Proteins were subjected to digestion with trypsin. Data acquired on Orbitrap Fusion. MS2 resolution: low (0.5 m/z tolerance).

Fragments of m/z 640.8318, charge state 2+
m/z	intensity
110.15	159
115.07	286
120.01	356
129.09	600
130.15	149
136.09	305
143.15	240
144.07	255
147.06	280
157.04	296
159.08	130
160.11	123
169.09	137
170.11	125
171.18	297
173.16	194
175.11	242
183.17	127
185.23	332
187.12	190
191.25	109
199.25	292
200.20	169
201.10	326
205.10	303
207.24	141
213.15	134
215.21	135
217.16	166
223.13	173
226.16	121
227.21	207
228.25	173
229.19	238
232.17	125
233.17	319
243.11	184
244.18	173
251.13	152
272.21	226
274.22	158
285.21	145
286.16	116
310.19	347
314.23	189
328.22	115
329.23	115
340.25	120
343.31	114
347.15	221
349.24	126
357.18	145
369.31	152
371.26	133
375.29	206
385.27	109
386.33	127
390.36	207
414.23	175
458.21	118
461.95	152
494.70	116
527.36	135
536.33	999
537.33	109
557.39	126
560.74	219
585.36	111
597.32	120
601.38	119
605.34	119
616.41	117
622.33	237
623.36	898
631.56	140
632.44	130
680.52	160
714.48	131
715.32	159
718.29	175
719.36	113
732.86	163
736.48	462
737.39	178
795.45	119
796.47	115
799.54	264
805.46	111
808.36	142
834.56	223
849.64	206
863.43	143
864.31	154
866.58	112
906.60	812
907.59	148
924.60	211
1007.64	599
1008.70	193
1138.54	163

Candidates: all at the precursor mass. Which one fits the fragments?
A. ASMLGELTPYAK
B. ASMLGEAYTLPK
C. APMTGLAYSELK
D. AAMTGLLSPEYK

D, sequence AAMTGLLSPEYK. Per candidate, the matched b and y ions number 4 for A, 8 for B, 5 for C and 13 for D.

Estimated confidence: very high
Marked peaks: 310.19 [y2]; 536.33 [y4]; 623.36 [y5]; 736.48 [y6]; 849.64 [y7]; 906.60 [y8]; 1007.64 [y9]; 1138.54 [y10]; 143.15 [b2]; 274.22 [b3]; 375.29 [b4]; 129.09 [y1-H2O]; 357.18 [b4-H2O]; 414.23 [b5-H2O]; 527.36 [b6-H2O]; 115.07 [a2]; 605.34 [y5-H2O or y11²⁺]; 136.09 [imm Y]; 537.33 [y4 isotope]; 737.39 [y6 isotope]; 907.59 [y8 isotope]; 1008.70 [y9 isotope]